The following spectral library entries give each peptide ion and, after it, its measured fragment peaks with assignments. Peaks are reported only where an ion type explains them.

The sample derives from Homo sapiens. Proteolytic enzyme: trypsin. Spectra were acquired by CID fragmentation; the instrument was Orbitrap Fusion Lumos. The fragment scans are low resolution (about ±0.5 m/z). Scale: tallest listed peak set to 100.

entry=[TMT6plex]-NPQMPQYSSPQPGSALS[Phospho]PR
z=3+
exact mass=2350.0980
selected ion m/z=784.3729
# | peak_mz | Abund | assignment
:--- | :--- | :--- | :---
1 | 272.2 | 6 | y2
2 | 439.1 | 6 | y3
3 | 545.5 | 37 | y10^2
4 | 622.8 | 12 | b9-H2O^2
5 | 700.3 | 44 | b4
6 | 701.3 | 12 | b4 13C
7 | 735.6 | 100 | b11-H2O^2
8 | 826.5 | 16 | y15^2
9 | 864.5 | 39 | b14^2 or y8
10 | 925.4 | 10 | b6
11 | 957.2 | 9 | b16^2
12 | 1088.3 | 8 | b7
13 | 1089.5 | 28 | y10
14 | 1090.5 | 12 | y10 13C
15 | 1175.4 | 7 | b8
16 | 1176.5 | 8 | y11
17 | 1262.5 | 13 | b9
$$$$
Assignment confidence: fairly high